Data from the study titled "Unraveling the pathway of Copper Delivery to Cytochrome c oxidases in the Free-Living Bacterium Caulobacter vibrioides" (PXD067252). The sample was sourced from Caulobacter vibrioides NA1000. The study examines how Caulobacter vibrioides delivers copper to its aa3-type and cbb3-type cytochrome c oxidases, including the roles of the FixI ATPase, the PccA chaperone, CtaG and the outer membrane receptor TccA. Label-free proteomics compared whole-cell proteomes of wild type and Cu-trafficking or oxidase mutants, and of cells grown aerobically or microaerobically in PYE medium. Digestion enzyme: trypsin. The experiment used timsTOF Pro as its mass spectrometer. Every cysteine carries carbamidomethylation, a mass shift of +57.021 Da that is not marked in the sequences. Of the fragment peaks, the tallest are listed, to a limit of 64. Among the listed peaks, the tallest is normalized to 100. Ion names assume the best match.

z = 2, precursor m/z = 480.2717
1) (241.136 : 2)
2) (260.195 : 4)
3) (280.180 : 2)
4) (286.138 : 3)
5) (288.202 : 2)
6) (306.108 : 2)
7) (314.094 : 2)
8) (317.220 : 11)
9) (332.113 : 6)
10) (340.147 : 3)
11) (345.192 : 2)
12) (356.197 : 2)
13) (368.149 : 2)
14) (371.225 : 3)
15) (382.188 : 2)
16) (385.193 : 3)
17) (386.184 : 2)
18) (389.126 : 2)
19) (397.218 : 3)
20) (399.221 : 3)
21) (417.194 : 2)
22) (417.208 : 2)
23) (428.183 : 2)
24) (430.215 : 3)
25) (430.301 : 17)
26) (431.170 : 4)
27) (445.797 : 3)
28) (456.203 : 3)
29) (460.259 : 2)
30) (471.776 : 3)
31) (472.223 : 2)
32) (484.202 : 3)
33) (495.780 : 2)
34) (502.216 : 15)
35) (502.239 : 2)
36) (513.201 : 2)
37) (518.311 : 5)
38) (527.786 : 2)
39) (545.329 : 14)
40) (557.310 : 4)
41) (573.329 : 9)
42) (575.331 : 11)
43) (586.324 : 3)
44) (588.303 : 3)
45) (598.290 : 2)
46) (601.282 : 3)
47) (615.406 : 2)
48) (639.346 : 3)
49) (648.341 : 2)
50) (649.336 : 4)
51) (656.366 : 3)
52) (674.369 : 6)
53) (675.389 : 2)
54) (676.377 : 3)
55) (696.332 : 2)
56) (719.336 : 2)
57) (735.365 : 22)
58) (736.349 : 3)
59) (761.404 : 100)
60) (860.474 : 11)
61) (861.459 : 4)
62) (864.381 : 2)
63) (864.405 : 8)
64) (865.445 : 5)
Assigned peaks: 260.195 y2; 317.220 y3; 430.301 y4; 545.329 y5; 674.369 y6; 761.404 y7; 860.474 y8; 656.366 y6-H2O; 286.138 internal-DIG; 399.221 internal-DIGI
Peptide: VVSEDIGIK, 50% or VVSEDLGIK, 50%
Observed mass: 958.529 Da